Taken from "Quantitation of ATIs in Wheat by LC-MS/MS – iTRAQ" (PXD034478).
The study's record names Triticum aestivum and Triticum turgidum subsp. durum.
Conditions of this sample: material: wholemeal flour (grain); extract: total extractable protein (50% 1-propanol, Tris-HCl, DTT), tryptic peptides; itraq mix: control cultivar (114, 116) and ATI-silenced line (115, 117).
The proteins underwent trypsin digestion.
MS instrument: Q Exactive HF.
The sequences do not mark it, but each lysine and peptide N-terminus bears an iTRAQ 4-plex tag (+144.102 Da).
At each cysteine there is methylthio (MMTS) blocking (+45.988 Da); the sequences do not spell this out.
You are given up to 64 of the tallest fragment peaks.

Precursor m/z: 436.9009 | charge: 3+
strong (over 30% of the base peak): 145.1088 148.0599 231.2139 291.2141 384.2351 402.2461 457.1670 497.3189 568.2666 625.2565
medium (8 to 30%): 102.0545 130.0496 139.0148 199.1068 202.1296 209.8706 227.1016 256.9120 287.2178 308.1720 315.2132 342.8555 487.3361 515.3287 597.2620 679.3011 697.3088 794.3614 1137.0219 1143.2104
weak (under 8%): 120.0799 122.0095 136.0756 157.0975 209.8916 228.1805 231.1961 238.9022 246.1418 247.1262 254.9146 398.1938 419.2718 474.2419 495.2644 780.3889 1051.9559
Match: GLSIPECQK, firm
Calculated mass: 1307.6821 Da | Matched intensity: 43% | Order not shown by the fragments: none
Ions assigned: b3 (402.2461); b3-H2O (384.2351); y1 (291.2141); b4-H2O (497.3189); y3 (568.2666); cleaved tag (145.1088); b4 (515.3287); y4 (697.3088); b2 (315.2132); b1 (202.1296); y4-H2O (679.3011); imm(E) (102.0545); a4 (487.3361); y5 (794.3614); a2 (287.2178); y2 (419.2718)